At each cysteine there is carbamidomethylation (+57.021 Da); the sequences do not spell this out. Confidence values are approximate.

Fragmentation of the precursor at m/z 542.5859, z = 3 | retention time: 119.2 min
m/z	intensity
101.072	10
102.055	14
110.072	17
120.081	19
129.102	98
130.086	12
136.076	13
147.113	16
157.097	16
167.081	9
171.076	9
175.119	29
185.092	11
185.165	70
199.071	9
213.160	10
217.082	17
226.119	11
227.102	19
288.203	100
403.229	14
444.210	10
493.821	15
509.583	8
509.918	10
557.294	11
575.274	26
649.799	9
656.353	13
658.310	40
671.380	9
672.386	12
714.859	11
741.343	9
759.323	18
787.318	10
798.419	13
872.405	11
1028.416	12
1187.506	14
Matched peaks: [(175.119, "y1"), (288.203, "y2"), (403.229, "y3"), (575.274, "y5"), (213.160, "b2"), (656.353, "b6"), (759.323, "y7-H3PO4"), (872.405, "y8-H3PO4"), (1187.506, "y11-H3PO4"), (658.310, "y12-H3PO4^2"), (714.859, "y13-H3PO4^2"), (185.165, "a2"), (509.918, "prec-H3PO4^3"), (444.210, "int. KDEA"), (102.055, "imm(E)")]
Peptide call: VIKDEALS(+79.97)DGDDLR 99%
Share of listed intensity explained: 50%; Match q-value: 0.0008; Taxon: Homo sapiens; Stretches of unproven order: V1-I2, K3-A6, L7-D9, G10-D11

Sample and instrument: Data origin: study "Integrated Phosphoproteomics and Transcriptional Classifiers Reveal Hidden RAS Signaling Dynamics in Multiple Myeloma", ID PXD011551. Sampled organism(s): Homo sapiens. Conditions of this sample: health: multiple myeloma; strain: MM.1S; extract: phosphopeptide enrichment (Fe3+-IMAC). Peptides were produced with trypsin as the protease. Instrument and fragmentation method: Q Exactive Plus, HCD.